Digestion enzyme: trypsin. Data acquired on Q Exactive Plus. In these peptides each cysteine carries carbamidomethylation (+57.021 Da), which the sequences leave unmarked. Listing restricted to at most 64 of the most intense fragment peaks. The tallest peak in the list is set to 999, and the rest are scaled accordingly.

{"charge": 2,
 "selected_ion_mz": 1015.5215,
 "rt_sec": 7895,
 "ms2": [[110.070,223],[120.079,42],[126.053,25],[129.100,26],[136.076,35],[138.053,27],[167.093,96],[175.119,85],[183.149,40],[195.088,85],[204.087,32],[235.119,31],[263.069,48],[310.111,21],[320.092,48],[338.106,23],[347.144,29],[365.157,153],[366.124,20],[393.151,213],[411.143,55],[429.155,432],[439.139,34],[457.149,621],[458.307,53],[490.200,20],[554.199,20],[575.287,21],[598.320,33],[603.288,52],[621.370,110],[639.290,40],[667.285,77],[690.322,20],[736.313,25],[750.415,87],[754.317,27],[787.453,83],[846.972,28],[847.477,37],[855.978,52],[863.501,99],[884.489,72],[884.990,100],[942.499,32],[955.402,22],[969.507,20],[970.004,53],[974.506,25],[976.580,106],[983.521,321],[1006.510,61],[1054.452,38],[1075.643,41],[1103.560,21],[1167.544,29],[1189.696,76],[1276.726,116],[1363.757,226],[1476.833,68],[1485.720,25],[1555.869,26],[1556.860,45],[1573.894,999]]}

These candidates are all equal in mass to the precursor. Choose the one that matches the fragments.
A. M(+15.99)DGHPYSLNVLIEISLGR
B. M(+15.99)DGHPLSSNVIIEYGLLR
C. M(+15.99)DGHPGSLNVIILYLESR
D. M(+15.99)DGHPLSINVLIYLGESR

B, namely M(+15.99)DGHPLSSNVIIEYGLLR.

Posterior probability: 0.99
Explained peaks: 110.070 -> imm H; 136.076 -> imm Y; 167.093 -> internal-GH-CO; 175.119 -> y1; 195.088 -> internal-GH; 235.119 -> internal-HP; 263.069 -> b2; 320.092 -> b3; 393.151 -> b4-CH4SO; 429.155 -> a4; 439.139 -> b4-H2O; 457.149 -> b4; 458.307 -> y4; 554.199 -> b5; 598.320 -> internal-PLSSNV; 603.288 -> b6-CH4SO; 621.370 -> y5; 639.290 -> a6; 667.285 -> b6; 690.322 -> b7-CH4SO; 736.313 -> b7-H2O; 750.415 -> y6; 754.317 -> b7; 787.453 -> y14²⁺; 846.972 -> y15-H2O²⁺; 847.477 -> y15-H2O²⁺+i; 855.978 -> y15²⁺; 863.501 -> y7; 884.489 -> y16²⁺; 884.990 -> y16²⁺+i; 955.402 -> b9; 976.580 -> y8; 983.521 -> p-CH4SO²⁺; 1006.510 -> p-H2O²⁺; 1054.452 -> b10; 1075.643 -> y9; 1167.544 -> b11; 1189.696 -> y10; 1276.726 -> y11; 1363.757 -> y12; 1476.833 -> y13; 1555.869 -> y14-H2O; 1556.860 -> y14-NH3; 1573.894 -> y14